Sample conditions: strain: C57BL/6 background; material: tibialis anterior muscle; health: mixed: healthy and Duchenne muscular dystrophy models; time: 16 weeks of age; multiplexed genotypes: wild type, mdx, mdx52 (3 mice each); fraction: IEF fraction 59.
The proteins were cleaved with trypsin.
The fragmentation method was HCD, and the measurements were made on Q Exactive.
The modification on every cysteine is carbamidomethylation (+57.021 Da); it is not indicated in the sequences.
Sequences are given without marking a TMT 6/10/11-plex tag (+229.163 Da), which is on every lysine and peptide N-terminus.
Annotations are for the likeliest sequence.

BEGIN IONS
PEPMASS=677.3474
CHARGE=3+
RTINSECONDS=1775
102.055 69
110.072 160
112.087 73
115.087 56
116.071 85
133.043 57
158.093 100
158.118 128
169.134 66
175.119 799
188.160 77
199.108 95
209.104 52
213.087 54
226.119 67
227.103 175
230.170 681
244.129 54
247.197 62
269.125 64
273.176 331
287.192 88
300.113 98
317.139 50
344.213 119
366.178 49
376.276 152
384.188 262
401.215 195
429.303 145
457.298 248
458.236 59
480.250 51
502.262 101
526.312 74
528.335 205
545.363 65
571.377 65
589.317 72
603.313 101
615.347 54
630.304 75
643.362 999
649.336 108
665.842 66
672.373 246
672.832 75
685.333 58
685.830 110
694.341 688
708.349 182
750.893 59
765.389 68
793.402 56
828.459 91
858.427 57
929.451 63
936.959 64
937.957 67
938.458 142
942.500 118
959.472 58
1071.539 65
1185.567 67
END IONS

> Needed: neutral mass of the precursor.
That works out to 2029.020 Da: (m/z − 1.00728) × 3.

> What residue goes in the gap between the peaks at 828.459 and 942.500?
The separation is 114.041, consistent with asparagine (N) at residue mass 114.043.

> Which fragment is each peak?
175.119 -> y1 +R, 401.215 -> y3 +PE, 502.262 -> y4 +T, 615.347 -> y5 +I, 672.373 -> y6 +G, 828.459 -> y8 +GV, 942.500 -> y9 +N, 1071.539 -> y10 +E, 694.341 -> y12^2+ +CR, 287.192 -> b1 +G, 344.213 -> b2 +G, 457.298 -> b3 +L, 528.335 -> b4 +A, 643.362 -> b5 +D, 480.250 -> b7^2+ +CR, 630.304 -> b10^2+ +ENG, 708.349 -> b12^2+ +VG, 158.093 -> y1-NH3, 384.188 -> y3-NH3, 685.333 -> y12-H2O^2+, 685.830 -> y12-NH3^2+, 429.303 -> a3, 199.108 -> internal TP, 227.103 -> internal PE, 317.139 -> internal CR, 102.055 -> immonium E, 112.087 -> immonium R-NH3, 133.043 -> immonium C(cam), 230.170 -> tag ion

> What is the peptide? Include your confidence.
GGLADCRENGVGITPER
Certainty: confident

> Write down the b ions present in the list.
b1, b2, b3, b4, b5, b7, b10 and b12.

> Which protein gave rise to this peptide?
Microtubule-associated protein (Map4, A0A0G2JFH2), residues 847 to 863.

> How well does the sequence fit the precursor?
-0.5 ppm, based on a calculated m/z of 677.3477.

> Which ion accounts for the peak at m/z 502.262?
The ion y4 gives the peak at m/z 502.262; it corresponds to the last 4 residues (TPER), charge 1+.